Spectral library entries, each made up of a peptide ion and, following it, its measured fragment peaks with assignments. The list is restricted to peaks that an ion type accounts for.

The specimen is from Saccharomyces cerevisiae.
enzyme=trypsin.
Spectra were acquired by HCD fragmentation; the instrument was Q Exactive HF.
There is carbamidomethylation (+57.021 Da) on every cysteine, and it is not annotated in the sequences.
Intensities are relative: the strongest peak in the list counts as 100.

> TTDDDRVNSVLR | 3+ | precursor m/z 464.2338
112.087: 13% (immonium R-NH3),
158.093: 24% (y1-NH3),
175.106: 37% (a2),
175.121: 97% (y1),
203.103: 20% (b2),
271.178: 15% (y2-NH3),
288.202: 18% (y2),
413.751: 10% (y7-NH3++),
422.261: 44% (y7++),
474.307: 20% (y4),
479.775: 100% (y8++),
537.289: 55% (y9++),
588.344: 46% (y5),
594.803: 65% (y10++),
645.327: 37% (y11++),
687.424: 30% (y6)
Match confidence: confident, 99%

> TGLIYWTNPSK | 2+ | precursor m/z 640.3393
129.103: 41% (y1-H2O),
136.076: 52% (immonium Y),
147.113: 43% (y1),
159.077: 57% (b2),
159.090: 23% (immonium W),
216.098: 13% (TN internal),
234.145: 15% (y2),
272.159: 100% (b3),
331.197: 92% (y3),
350.151: 17% (YW internal),
445.240: 23% (y4),
546.286: 27% (y5),
732.368: 49% (y6),
895.427: 46% (y7),
1008.513: 25% (y8)
Match confidence: confident, 99%